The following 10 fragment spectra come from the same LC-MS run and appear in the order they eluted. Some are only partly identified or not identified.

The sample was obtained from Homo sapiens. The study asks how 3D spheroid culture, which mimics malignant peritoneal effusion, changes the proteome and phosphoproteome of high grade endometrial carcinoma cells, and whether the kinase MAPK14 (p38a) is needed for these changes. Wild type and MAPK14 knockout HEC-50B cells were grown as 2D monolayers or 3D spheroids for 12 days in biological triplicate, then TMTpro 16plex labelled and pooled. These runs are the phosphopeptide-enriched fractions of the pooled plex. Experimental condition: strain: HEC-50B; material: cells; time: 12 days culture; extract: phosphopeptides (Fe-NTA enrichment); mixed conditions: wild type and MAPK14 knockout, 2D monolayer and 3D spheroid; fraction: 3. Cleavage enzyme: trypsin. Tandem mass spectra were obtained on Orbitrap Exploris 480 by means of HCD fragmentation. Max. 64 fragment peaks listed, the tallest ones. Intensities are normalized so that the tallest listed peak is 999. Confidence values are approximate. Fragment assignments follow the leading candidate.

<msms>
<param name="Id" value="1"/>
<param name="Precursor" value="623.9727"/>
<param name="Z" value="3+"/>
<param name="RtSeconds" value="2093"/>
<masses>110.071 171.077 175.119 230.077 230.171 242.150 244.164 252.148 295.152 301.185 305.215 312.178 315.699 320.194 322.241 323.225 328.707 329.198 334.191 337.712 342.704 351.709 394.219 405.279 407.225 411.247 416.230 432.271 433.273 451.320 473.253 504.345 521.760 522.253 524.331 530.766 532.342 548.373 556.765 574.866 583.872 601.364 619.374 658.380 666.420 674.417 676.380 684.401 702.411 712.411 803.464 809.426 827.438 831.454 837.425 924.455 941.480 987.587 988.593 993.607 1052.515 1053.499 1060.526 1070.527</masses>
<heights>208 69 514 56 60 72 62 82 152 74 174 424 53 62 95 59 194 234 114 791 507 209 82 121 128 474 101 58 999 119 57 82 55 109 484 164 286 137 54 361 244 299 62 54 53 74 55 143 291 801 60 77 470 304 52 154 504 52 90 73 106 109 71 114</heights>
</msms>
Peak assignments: 175.119: y(1)+ | 312.178: y(2)+ | 411.247: y(3)+ | 524.331: y(4)+ | 712.411: y(6)+ | 827.438: y(7)+ | 941.480: y(8)+ | 1070.527: y(9)+ | 433.273: b(1)+ | 532.342: b(2)+ | 295.152: y(2)-NH3+ | 394.219: y(3)-NH3+ | 809.426: y(7)-H2O+ | 924.455: y(8)-NH3+ | 1052.515: y(9)-H2O+ | 1053.499: y(9)-NH3+ | 601.364: b(3)-H3PO4+ | 702.411: b(4)-H3PO4+ | 831.454: b(5)-H3PO4+ | 1060.526: b(7)-H3PO4+ | 405.279: a(1)+ | 504.345: a(2)+ | 230.077: int. ND | 110.071: imm H | 305.215: whole tag
Rank 1: [+304.2071]-QVS[+79.9663]TENDSTLVHR
Estimated probability: 0.50
Other contenders: [+304.2071]-QVST[+79.9663]ENDSTLVHR [0.50]
Precursor neutral mass: 1868.896 Da

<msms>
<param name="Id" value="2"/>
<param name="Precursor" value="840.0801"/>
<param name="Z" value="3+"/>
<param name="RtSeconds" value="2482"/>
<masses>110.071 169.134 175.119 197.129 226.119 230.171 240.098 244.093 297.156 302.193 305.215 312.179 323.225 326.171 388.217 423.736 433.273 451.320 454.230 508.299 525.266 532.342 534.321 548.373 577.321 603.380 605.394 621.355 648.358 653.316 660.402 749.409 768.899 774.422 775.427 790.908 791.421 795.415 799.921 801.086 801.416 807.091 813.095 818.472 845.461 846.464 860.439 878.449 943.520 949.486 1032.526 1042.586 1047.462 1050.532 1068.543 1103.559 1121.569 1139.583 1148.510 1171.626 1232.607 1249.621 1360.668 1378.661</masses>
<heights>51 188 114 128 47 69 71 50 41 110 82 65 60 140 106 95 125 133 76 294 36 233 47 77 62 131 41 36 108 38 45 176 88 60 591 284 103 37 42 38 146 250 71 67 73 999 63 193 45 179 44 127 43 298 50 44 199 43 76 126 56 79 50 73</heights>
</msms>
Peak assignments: 175.119: y(1)+ | 312.179: y(2)+ | 508.299: y(4)+ | 1047.462: y(9)+ | 1148.510: y(10)+ | 433.273: b(1)+ | 532.342: b(2)+ | 603.380: b(3)+ | 660.402: b(4)+ | 775.427: b(5)+ | 846.464: b(6)+ | 943.520: b(7)+ | 1042.586: b(8)+ | 1171.626: b(9)+ | 577.321: y(5)-H3PO4+ | 648.358: y(6)-H3PO4+ | 749.409: y(7)-H3PO4+ | 878.449: y(8)-H3PO4+ | 949.486: y(9)-H3PO4+ | 1050.532: y(10)-H3PO4+ | 1121.569: y(11)-H3PO4+ | 1249.621: y(12)-H3PO4+ | 1378.661: y(13)-H3PO4+ | 818.472: a(6)+ | 169.134: int. PV-CO | 197.129: int. PV | 244.093: int. AGD | 326.171: int. PVE | 454.230: int. PVEQ | 525.266: int. PVEQA | 110.071: imm H | 305.215: whole tag
Rank 1: [+304.2071]-QVAGDAPVEQATAETAS[+79.9663]PVHR
Estimated probability: 0.99
Modifications: a TMTpro tag on the N-terminus and phosphorylation on S17 | Precursor neutral mass: 2517.218 Da | Residues whose order the peaks leave open: Q10-A11, A13-S17, P18-V19

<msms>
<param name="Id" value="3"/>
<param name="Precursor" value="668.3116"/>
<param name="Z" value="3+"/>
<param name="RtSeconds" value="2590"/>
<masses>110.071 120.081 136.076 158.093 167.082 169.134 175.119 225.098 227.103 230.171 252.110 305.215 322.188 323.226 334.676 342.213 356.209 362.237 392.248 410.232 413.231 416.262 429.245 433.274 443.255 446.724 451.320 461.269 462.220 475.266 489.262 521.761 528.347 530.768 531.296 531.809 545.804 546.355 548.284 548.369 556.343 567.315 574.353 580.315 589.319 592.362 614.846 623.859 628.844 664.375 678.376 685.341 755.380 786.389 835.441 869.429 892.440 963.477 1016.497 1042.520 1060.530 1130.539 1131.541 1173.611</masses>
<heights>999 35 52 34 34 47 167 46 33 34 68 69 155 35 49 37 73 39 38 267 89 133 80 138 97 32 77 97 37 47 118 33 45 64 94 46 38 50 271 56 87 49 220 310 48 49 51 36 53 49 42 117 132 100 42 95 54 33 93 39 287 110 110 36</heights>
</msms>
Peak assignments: 175.119: y(1)+ | 322.188: y(2)+ | 548.284: y(4)+ | 685.341: y(5)+ | 786.389: y(6)+ | 392.248: b(1)+ | 462.220: b(5)++ | 158.093: y(1)-NH3+ | 869.429: y(7)-CH4SO+ | 1016.497: y(8)-CH4SO+ | 1130.539: y(9)-CH4SO+ | 461.269: b(2)-H3PO4+ | 574.353: b(3)-H3PO4+ | 356.209: b(4)-H3PO4++ | 413.231: b(5)-H3PO4++ | 110.071: imm H | 120.081: imm F | 305.215: whole tag | 1131.541: y(9)-CH4SO+ M+1
Rank 1: [+304.2071]-SS[+79.9663]IHNFM[+15.9949]THPEFR
Estimated probability: 0.95
Modifications: a TMTpro tag on the N-terminus, phosphorylation on S2 and oxidation on M7 | Precursor neutral mass: 2001.913 Da | Residues whose order the peaks leave open: S2-N5, F6-M7, P10-E11

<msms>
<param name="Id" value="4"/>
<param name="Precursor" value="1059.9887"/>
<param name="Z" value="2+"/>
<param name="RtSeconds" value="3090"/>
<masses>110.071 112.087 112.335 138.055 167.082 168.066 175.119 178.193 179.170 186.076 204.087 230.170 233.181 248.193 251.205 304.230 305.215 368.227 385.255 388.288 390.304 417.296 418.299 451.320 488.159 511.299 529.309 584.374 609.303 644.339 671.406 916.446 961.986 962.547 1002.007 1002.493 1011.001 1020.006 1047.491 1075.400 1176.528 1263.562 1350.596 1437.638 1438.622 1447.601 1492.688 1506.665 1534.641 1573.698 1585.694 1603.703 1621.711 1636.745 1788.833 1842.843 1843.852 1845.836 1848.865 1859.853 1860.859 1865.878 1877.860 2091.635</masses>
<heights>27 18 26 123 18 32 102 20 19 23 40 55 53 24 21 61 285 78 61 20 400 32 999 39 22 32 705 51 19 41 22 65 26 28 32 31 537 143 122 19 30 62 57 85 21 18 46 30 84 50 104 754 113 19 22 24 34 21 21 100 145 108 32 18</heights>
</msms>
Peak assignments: 175.119: y(1)+ | 385.255: y(3)+ | 529.309: y(5)+ | 644.339: y(6)+ | 916.446: y(9)+ | 1047.491: y(10)+ | 1176.528: y(11)+ | 1263.562: y(12)+ | 1350.596: y(13)+ | 1437.638: y(14)+ | 418.299: b(1)+ | 368.227: y(3)-NH3+ | 511.299: y(5)-H2O+ | 1603.703: y(16)-H3PO4+ | 584.374: b(3)-H3PO4+ | 671.406: b(4)-H3PO4+ | 1492.688: b(12)-H3PO4+ | 1636.745: b(14)-H3PO4+ | 390.304: a(1)+ | 1011.001: parent-H3PO4++ | 112.087: imm R-NH3 | 305.215: whole tag
Rank 1: [+304.2071]-LPS[+79.9663]SSSEMGSQDGSPLR
Estimated probability: 0.95
Modifications: a TMTpro tag on the N-terminus and phosphorylation on S3 | Precursor neutral mass: 2117.963 Da | Residues whose order the peaks leave open: P2-S3, G9-Q11, G13-S14, P15-L16

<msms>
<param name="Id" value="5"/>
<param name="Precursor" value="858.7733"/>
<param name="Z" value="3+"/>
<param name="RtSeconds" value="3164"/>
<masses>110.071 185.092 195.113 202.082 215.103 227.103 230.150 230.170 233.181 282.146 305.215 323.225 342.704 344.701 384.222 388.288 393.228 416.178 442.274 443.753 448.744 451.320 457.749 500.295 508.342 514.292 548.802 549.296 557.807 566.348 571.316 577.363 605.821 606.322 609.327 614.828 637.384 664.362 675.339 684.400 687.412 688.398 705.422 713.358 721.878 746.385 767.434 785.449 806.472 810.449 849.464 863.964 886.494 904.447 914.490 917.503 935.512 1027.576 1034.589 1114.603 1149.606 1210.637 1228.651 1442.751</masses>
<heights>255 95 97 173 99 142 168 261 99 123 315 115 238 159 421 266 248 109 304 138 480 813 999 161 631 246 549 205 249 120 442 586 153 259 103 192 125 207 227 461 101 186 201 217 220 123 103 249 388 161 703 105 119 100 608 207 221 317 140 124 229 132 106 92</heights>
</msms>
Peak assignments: 451.320: y(1)+ | 508.342: y(2)+ | 675.339: y(3)+ | 904.447: y(5)+ | 442.274: b(1)+ | 571.316: b(2)+ | 684.400: b(3)+ | 342.704: b(3)++ | 785.449: b(4)+ | 393.228: b(4)++ | 914.490: b(5)+ | 457.749: b(5)++ | 1027.576: b(6)+ | 514.292: b(6)++ | 1114.603: b(7)+ | 557.807: b(7)++ | 1228.651: b(8)+ | 614.828: b(8)++ | 664.362: b(9)++ | 1442.751: b(10)+ | 721.878: b(10)++ | 577.363: y(3)-H3PO4+ | 705.422: y(4)-H3PO4+ | 806.472: y(5)-H3PO4+ | 935.512: y(6)-H3PO4+ | 1034.589: y(7)-H3PO4+ | 1149.606: y(8)-H3PO4+ | 767.434: b(4)-H2O+ | 384.222: b(4)-H2O++ | 448.744: b(5)-H2O++ | 548.802: b(7)-H2O++ | 1210.637: b(8)-H2O+ | 605.821: b(8)-H2O++ | 713.358: b(10)-NH3++ | 886.494: a(5)+ | 202.082: int. SN | 215.103: int. VD | 416.178: int. SNVD | 110.071: imm H | 305.215: whole tag
Rank 1: [+304.2071]-HELTEISNVDVETQS[+79.9663]GK[+304.2071]
Estimated probability: 0.99
Modifications: a TMTpro tag on the N-terminus, phosphorylation on S15 and a TMTpro tag on K17 | Precursor neutral mass: 2573.298 Da | Residues whose order the peaks leave open: V11-E12, T13-Q14

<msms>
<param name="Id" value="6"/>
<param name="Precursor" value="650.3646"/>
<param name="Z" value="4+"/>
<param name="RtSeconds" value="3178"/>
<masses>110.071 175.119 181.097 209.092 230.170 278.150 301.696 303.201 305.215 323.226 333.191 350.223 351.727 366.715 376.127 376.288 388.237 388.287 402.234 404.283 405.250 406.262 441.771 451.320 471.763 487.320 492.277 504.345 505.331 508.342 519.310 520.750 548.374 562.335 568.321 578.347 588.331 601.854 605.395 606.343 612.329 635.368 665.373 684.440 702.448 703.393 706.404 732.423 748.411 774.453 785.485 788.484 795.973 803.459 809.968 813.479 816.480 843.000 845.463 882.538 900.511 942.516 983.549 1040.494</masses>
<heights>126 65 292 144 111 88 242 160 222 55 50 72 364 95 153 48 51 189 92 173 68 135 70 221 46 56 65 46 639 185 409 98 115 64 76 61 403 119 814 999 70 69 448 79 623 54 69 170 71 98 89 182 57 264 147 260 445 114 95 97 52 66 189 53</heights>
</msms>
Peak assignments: 451.320: y(1)+ | 508.342: y(2)+ | 605.395: y(3)+ | 303.201: y(3)++ | 702.448: y(4)+ | 351.727: y(4)++ | 404.283: b(1)+ | 519.310: b(2)+ | 606.343: b(3)+ | 703.393: b(4)+ | 816.480: b(5)+ | 774.453: b(9)++ | 809.968: b(10)++ | 684.440: y(4)-H2O+ | 785.485: y(5)-H3PO4+ | 882.538: y(6)-H3PO4+ | 441.771: y(6)-H3PO4++ | 843.000: y(11)-H3PO4++ | 588.331: b(3)-H2O+ | 376.288: a(1)+ | 578.347: a(3)+ | 788.484: a(5)+ | 376.127: int. PT[+79.9663]P | 504.345: int. K[+304.2071]A | 635.368: int. SDK[+304.2071] | 706.404: int. SDK[+304.2071]A | 732.423: int. PSDK[+304.2071] | 803.459: int. PSDK[+304.2071]A | 900.511: int. PSDK[+304.2071]AP | 305.215: whole tag
Rank 1: [+304.2071]-VDSPLPSDK[+304.2071]APT[+79.9663]PPGK[+304.2071]
Estimated probability: 0.99
Modifications: a TMTpro tag on the N-terminus, a TMTpro tag on K9, phosphorylation on T12 and a TMTpro tag on K16 | Precursor neutral mass: 2597.429 Da | Residues whose order the peaks leave open: P6-K9, P11-T12

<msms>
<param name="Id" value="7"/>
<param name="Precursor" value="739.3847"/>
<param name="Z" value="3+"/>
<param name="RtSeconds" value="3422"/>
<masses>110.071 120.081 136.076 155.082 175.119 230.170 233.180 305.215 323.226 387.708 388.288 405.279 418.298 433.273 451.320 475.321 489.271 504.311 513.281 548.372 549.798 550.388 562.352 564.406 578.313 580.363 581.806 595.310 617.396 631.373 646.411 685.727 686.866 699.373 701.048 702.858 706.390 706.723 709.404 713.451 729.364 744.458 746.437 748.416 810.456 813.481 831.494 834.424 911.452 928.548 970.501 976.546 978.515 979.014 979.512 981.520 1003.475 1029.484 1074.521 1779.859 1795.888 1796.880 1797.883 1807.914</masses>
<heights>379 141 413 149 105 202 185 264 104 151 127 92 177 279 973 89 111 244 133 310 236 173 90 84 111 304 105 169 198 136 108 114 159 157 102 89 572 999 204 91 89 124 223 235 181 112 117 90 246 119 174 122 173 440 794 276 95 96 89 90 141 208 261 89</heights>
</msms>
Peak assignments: 451.320: y(1)+ | 580.363: y(2)+ | 709.404: y(3)+ | 810.456: y(4)+ | 513.281: y(6)++ | 418.298: b(1)+ | 475.321: b(2)+ | 562.352: b(3)+ | 631.373: b(4)-H3PO4+ | 744.458: b(5)-H3PO4+ | 831.494: b(6)-H3PO4+ | 911.452: b(6)-H2O+ | 1074.521: b(7)-H2O+ | 706.723: parent-H3PO4+++ | 136.076: imm Y | 305.215: whole tag
Rank 1: [+304.2071]-IGSS[+79.9663]LSYVNTTEEK[+304.2071]
Estimated probability: 0.65
Other contenders: [+304.2071]-IGS[+79.9663]SLSYVNTTEEK[+304.2071] [0.30]
Precursor neutral mass: 2215.132 Da

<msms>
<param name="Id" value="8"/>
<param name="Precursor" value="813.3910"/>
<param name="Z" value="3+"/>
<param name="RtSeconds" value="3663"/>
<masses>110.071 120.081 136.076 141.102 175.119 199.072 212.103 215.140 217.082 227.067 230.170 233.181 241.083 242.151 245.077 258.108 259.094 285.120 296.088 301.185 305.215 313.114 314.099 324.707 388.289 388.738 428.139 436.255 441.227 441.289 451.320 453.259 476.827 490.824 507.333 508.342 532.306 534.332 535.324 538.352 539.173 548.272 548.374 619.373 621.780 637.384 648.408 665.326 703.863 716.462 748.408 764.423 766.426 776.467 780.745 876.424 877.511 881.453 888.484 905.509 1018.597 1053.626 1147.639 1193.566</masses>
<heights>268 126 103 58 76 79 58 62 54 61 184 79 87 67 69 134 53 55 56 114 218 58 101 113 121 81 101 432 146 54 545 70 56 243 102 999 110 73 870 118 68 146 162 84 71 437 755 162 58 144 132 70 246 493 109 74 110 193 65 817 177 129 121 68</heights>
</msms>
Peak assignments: 451.320: y(1)+ | 508.342: y(2)+ | 637.384: y(3)+ | 766.426: y(4)+ | 881.453: y(5)+ | 441.227: y(5)++ | 436.255: b(1)+ | 535.324: b(2)+ | 648.408: b(3)+ | 776.467: b(4)+ | 905.509: b(5)+ | 1018.597: b(6)+ | 1147.639: b(7)+ | 619.373: y(3)-H2O+ | 1193.566: y(8)-H3PO4+ | 888.484: b(5)-NH3+ | 507.333: a(2)+ | 877.511: a(5)+ | 217.082: int. ED-CO | 227.067: int. ED-H2O | 241.083: int. EE-H2O | 242.151: int. IQ | 245.077: int. ED | 258.108: int. QE | 259.094: int. EE | 305.215: whole tag
Rank 1: [+304.2071]-MVIQEIENS[+79.9663]EDEEGK[+304.2071]
Estimated probability: 0.99
Modifications: a TMTpro tag on the N-terminus, phosphorylation on S9 and a TMTpro tag on K15 | Precursor neutral mass: 2437.151 Da | Residues whose order the peaks leave open: N8-E10

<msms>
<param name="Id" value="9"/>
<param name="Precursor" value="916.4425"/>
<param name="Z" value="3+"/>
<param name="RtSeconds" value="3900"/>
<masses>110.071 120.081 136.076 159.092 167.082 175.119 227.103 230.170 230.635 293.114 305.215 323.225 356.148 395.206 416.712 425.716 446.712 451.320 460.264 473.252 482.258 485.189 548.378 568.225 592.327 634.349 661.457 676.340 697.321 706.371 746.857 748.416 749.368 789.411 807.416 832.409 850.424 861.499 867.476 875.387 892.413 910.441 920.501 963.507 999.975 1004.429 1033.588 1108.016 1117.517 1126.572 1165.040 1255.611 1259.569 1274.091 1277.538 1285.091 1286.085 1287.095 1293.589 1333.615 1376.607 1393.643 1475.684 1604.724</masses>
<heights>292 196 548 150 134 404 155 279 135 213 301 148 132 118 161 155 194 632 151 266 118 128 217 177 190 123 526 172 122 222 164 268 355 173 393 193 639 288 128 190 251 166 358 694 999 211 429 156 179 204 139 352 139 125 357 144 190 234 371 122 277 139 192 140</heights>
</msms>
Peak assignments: 175.119: y(1)+ | 460.264: y(3)+ | 230.635: y(3)++ | 676.340: y(5)+ | 892.413: y(7)+ | 446.712: y(7)++ | 1393.643: y(11)+ | 697.321: y(11)++ | 746.857: y(12)++ | 999.975: y(16)++ | 1108.016: y(18)++ | 1165.040: y(19)++ | 634.349: b(3)+ | 749.368: b(4)+ | 850.424: b(5)+ | 963.507: b(6)+ | 1126.572: b(7)+ | 1255.611: b(8)+ | 1287.095: b(19)++ | 875.387: y(7)-NH3+ | 1004.429: y(8)-NH3+ | 1117.517: y(9)-NH3+ | 1277.538: y(10)-NH3+ | 1376.607: y(11)-NH3+ | 1475.684: y(12)-NH3+ | 1604.724: y(13)-NH3+ | 832.409: b(5)-H2O+ | 910.441: parent-H2O+++ | 293.114: int. YE | 136.076: imm Y | 305.215: whole tag
Rank 1: [+304.2071]-NNTDTLYEVVC[+57.0215]LESESERER
Estimated probability: 0.99
Modifications: a TMTpro tag on the N-terminus and carbamidomethylation on C11 | Precursor neutral mass: 2746.306 Da | Residues whose order the peaks leave open: V10-E13, S14-E15, S16-E17, R18-E19

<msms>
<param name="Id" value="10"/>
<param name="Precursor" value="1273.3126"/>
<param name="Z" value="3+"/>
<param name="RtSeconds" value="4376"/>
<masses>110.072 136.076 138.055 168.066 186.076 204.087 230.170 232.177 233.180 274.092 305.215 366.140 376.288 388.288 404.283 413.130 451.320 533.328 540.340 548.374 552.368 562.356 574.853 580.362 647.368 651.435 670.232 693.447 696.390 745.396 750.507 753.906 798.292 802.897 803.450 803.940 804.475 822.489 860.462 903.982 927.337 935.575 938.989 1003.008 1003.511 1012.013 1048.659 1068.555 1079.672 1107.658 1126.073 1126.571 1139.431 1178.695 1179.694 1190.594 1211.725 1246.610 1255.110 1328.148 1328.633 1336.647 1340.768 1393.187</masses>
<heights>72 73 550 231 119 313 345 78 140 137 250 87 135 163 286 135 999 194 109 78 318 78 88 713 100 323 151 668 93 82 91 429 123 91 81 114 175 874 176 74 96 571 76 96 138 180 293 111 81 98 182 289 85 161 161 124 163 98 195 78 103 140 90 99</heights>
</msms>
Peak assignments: 451.320: y(1)+ | 580.362: y(2)+ | 693.447: y(3)+ | 822.489: y(4)+ | 935.575: y(5)+ | 1048.659: y(6)+ | 1211.725: y(7)+ | 1340.768: y(8)+ | 404.283: b(1)+ | 533.328: b(2)+ | 647.368: b(3)+ | 1079.672: b(4)+ | 540.340: b(4)++ | 802.897: b(8)++ | 562.356: y(2)-H2O+ | 804.475: y(4)-H2O+ | 574.853: b(5)-H3PO4++ | 696.390: b(7)-H3PO4++ | 753.906: b(8)-H3PO4++ | 803.450: b(9)-H3PO4++ | 860.462: b(10)-H3PO4++ | 903.982: b(11)-H3PO4++ | 1012.013: b(13)-H3PO4++ | 1068.555: b(14)-H3PO4++ | 1126.073: b(15)-H3PO4++ | 1190.594: b(16)-H3PO4++ | 1255.110: b(17)-H3PO4++ | 1336.647: b(18)-H3PO4++ | 1393.187: b(19)-H3PO4++ | 376.288: a(1)+ | 136.076: imm Y | 305.215: whole tag | 1126.571: b(15)-H3PO4++ M+1
Rank 1: [+304.2071]-VENK[+304.2071]S[+79.9663]NEDVNSSELDEEYLIELEK[+304.2071]
Estimated probability: 0.99
Modifications: a TMTpro tag on the N-terminus, a TMTpro tag on K4, phosphorylation on S5 and a TMTpro tag on K24 | Precursor neutral mass: 3816.916 Da | Residues whose order the peaks leave open: S5-D8, V9-E16